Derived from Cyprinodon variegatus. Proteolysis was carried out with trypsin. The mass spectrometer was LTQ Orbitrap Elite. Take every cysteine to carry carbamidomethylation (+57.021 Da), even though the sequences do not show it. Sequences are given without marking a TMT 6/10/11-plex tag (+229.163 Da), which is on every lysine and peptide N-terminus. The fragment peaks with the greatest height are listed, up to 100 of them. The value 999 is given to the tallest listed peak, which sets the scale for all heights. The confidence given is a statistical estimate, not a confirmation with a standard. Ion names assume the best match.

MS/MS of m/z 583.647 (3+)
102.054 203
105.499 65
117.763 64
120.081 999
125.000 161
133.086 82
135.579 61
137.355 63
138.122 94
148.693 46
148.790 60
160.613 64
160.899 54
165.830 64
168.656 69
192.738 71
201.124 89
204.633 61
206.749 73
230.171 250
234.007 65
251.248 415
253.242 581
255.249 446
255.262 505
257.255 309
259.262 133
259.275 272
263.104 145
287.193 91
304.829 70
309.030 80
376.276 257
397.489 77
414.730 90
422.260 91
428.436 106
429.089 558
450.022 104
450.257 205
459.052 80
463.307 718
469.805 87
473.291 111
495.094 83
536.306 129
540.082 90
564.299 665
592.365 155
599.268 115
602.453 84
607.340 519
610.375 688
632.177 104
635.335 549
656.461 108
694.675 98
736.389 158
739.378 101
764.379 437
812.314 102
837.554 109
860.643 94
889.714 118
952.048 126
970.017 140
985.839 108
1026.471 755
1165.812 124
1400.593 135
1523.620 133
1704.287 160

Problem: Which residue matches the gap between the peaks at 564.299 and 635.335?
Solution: It works out to 71.036, which fits alanine (A) (residue mass 71.037).

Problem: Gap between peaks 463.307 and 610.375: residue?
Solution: For a gap of 147.068, the match is phenylalanine (F), with residue mass 147.068.

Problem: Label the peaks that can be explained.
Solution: y1 = 376.276, y2 = 463.307, y3 = 610.375, b1 = 287.193, b2 = 450.257, b3 = 564.299, b4 = 635.335, b5 = 764.379, b7 = 1026.471, y3-H2O = 592.365, a2 = 422.260, a3 = 536.306, a4 = 607.340, a5 = 736.389, Imm-E = 102.054, Imm-F = 120.081, whole tag = 230.171

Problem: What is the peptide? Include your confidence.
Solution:
1. GYNAEFDLFSK [near certain, 99%]